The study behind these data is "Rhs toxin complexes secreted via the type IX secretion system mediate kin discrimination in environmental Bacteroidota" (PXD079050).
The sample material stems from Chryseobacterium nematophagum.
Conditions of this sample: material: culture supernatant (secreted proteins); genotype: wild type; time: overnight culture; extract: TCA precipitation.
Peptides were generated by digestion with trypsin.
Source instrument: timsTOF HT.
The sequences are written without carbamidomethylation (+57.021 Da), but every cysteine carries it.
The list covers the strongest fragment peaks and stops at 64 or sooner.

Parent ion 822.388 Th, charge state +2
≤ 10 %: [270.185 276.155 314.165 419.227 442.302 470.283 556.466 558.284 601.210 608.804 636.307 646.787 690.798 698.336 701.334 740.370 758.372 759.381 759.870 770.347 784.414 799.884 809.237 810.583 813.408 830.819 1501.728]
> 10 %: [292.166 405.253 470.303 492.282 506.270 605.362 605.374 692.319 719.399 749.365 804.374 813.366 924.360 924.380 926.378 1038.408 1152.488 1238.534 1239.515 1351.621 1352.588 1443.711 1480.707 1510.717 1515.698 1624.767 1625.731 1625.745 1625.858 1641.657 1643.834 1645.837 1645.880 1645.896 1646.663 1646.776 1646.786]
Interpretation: YKISLNCEESASNK picked at isotope +1
ID confidence: 0.70
Also possible: YKISLN(deam)CEESASNK, 0.15
The extra dalton could be deamidation or an isotope peak.
Assignments (top candidate): b2 (292.166), b3 (405.253), y4 (419.227), b4 (492.282), b5 (605.362), b6 (719.399), y13^2 (740.370), parent-NH3^2 (813.366), y8 (924.380), y9 (1038.408), y11 (1238.534), y12 (1351.621)